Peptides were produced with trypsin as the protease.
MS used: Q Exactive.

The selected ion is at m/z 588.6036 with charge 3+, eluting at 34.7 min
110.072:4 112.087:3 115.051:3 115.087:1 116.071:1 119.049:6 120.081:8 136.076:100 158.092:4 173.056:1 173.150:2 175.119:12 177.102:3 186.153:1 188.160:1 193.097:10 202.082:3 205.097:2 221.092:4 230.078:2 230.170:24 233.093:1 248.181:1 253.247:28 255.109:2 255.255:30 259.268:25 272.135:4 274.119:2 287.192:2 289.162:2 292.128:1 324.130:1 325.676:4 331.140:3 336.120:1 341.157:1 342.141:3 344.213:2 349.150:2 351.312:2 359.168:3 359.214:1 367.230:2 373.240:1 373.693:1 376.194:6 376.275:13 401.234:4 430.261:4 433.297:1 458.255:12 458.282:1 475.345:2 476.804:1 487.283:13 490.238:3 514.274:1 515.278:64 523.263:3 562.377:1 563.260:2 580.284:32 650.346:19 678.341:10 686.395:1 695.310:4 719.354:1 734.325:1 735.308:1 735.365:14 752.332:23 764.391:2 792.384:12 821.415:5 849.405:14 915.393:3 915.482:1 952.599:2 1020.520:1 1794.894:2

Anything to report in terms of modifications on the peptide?
Yes. Reportable: a TMT 6/10/11-plex tag on the N-terminus.

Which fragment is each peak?
175.119 -> y1; 289.162 -> y2; 376.194 -> y3; 523.263 -> y4; 580.284 -> y5; 695.310 -> y6; 752.332 -> y7; 915.393 -> y8; 287.192 -> b1; 344.213 -> b2; 401.234 -> b3; 458.255 -> b4; 515.278 -> b5; 678.341 -> b6; 735.365 -> b7; 792.384 -> b8; 849.405 -> b9; 158.092 -> y1-NH3; 272.135 -> y2-NH3; 359.168 -> y3-NH3; 563.260 -> y5-NH3; 734.325 -> y7-H2O; 735.308 -> y7-NH3; 373.240 -> a3; 430.261 -> a4; 487.283 -> a5; 650.346 -> a6; 764.391 -> a8; 821.415 -> a9; 115.051 -> int(GG); 173.056 -> int(GD); 177.102 -> int(GF-CO); 193.097 -> int(GY-CO); 202.082 -> int(SN); 205.097 -> int(GF); 221.092 -> int(GY); 230.078 -> int(GDG); 274.119 -> int(GFS-H2O); 292.128 -> int(GFS); 331.140 -> int(FSN-H2O); 336.120 -> int(YGD); 349.150 -> int(FSN); 112.087 -> imm(R-NH3); 120.081 -> imm(F); 136.076 -> imm(Y); 230.170 -> cleaved tag

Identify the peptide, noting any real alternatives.
(+229.16)-GGGGGYGGGYGDGFSNR
Match probability: 99%

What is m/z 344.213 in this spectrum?
The signal at m/z 344.213 corresponds to b2, namely the first 2 residues (GG), charge 1+.

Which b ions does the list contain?
b1, b2, b3, b4, b5, b6, b7, b8 and b9.

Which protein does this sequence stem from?
Glycine-rich RNA-binding protein (KIW84_052975, P93486, Pisum sativum), residues 121 to 137.